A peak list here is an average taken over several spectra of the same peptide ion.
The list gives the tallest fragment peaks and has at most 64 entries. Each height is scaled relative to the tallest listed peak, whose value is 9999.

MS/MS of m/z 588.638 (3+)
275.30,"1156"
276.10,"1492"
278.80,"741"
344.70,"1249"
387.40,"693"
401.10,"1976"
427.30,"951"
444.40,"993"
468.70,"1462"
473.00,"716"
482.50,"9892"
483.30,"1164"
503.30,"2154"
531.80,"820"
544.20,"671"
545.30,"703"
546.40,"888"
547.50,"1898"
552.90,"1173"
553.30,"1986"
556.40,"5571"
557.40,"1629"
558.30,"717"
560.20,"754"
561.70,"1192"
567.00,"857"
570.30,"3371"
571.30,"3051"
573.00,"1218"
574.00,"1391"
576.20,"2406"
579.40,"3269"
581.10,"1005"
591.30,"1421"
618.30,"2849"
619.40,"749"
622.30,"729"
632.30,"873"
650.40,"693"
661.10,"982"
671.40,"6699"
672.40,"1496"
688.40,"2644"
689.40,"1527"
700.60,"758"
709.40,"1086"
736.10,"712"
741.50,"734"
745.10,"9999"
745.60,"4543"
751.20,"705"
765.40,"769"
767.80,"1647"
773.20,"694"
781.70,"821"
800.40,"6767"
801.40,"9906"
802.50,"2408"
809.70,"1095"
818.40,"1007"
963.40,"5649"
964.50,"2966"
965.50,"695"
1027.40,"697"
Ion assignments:
* 275.30 = y2
* 556.40 = y5
* 278.80 = y5^2
* 671.40 = y6
* 800.40 = y7
* 963.40 = y8
* 482.50 = y8^2
* 661.10 = y11^2
* 745.10 = y13^2
* 276.10 = b2
* 591.30 = b5
* 688.40 = b6
* 801.40 = b7
* 547.50 = b9^2
* 745.60 = b13^2
* 401.10 = b7^2 or y7^2
* 557.40 = y5 iso1
* 672.40 = y6 iso1
* 689.40 = b6 iso1
* 802.50 = b7 iso1
Best match: FQPAFPLYEDPAIQK
ID confidence: 99%
Modifications: none | Formula: C85H122N18O23 | Bond coverage: 9 of 14 | Residues whose order the peaks leave open: F1-Q2, P3-A4, P11-I13, Q14-K15

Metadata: The sample analysed here came from Schizosaccharomyces pombe. Acquired with CID fragmentation. Expect fragment mass errors of up to 0.5 m/z.